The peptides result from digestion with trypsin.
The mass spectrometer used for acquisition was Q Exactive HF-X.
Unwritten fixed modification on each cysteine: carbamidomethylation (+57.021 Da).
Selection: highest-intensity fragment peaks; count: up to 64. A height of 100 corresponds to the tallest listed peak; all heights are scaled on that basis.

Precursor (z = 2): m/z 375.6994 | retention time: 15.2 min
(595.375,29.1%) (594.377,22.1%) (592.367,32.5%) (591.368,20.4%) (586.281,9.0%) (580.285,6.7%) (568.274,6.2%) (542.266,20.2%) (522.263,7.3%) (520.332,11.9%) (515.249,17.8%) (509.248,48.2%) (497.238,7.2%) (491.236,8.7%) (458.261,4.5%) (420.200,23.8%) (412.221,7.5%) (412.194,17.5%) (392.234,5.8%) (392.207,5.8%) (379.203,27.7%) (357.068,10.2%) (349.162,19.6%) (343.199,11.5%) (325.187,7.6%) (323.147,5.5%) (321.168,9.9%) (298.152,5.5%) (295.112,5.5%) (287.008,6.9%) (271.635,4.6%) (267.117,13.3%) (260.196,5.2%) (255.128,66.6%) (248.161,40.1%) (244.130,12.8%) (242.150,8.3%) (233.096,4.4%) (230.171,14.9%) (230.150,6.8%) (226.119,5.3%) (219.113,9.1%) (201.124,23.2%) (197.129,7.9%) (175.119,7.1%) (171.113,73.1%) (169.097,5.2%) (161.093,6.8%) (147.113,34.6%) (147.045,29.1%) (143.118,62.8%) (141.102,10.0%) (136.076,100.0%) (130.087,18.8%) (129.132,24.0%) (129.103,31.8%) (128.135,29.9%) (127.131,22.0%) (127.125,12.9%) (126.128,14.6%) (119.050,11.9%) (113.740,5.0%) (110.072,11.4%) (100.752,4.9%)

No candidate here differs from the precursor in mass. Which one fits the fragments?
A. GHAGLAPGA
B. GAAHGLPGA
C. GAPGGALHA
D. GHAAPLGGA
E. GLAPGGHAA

(E)
The number of matched b and y ions is 2 for A, 1 for B, 1 for C, 0 for D and 8 for E.

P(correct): 98%
Ion assignments: {"171.113": "b2", "255.128": "y6++", "143.118": "a2", "509.248": "y6", "420.200": "PGGHA internal", "349.162": "PGGH internal", "412.194": "y5", "110.072": "Imm-H", "242.150": "b3", "161.093": "y2", "580.285": "y7", "323.147": "GGHA internal", "298.152": "y3", "226.119": "APG internal"}